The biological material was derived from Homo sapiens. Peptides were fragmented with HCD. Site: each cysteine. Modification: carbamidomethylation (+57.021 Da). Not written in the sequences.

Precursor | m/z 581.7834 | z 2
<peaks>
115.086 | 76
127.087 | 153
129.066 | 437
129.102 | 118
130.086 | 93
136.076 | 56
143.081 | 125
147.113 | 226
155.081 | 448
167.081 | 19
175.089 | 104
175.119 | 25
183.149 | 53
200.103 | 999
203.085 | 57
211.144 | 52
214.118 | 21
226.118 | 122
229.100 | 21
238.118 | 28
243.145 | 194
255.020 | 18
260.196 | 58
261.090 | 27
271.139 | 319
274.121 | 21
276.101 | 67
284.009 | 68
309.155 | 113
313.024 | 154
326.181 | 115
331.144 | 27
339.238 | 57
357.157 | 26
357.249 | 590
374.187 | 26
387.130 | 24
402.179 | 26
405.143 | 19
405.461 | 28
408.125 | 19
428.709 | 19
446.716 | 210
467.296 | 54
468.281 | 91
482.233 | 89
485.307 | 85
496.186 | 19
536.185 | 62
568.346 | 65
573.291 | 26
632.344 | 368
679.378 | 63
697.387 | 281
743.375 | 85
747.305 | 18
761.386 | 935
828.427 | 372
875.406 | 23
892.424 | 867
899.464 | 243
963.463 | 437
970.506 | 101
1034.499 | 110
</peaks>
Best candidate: GAAAMEM(+15.99)QPLK
Certainty: confident, 99%
Alternatives: nothing close
Mods: oxidation on M7
Molecular formula: C48H83N13O16S2
Calculated monoisotopic mass: 1161.5522 Da
Precursor error: +0.0 ppm
Intensity explained: 85%
Source protein: Plasma membrane calcium-transporting ATPase 2 (ATP2B2, Q01814)
Taxon: Homo sapiens
Order taken from the database: G1-A2
Annotated peaks:
| m/z | ion |
|---|---|
| 147.113 | y1 |
| 260.196 | y2 |
| 357.249 | y3 |
| 485.307 | y4 |
| 632.344 | y5 |
| 761.386 | y6 |
| 892.424 | y7 |
| 446.716 | y7++ |
| 963.463 | y8 |
| 482.233 | y8++ |
| 1034.499 | y9 |
| 129.066 | b2 |
| 200.103 | b3 |
| 271.139 | b4 |
| 402.179 | b5 |
| 129.102 | y1-H2O |
| 130.086 | y1-NH3 |
| 339.238 | y3-H2O |
| 467.296 | y4-H2O |
| 468.281 | y4-NH3 |
| 568.346 | y5-CH4SO |
| 697.387 | y6-CH4SO |
| 743.375 | y6-H2O |
| 828.427 | y7-CH4SO |
| 875.406 | y7-NH3 |
| 899.464 | y8-CH4SO |
| 970.506 | y9-CH4SO |
| 243.145 | a4 |
| 374.187 | a5 |
| 115.086 | int(AA-CO) |
| 143.081 | int(AA) |
| 175.089 | int(AM-CO) |
| 183.149 | int(PL-CO) |
| 203.085 | int(AM) |
| 211.144 | int(PL) |
| 214.118 | int(AAA) |
| 226.118 | int(QP) |
| 261.090 | int(ME) |
| 274.121 | int(AAM) |
| 276.101 | int(M(+15.99)Q) |
| 387.130 | int(EM(+15.99)Q-H2O) |
| 405.143 | int(EM(+15.99)Q) |
| 408.125 | int(MEM(+15.99)) |
| 536.185 | int(MEM(+15.99)Q) |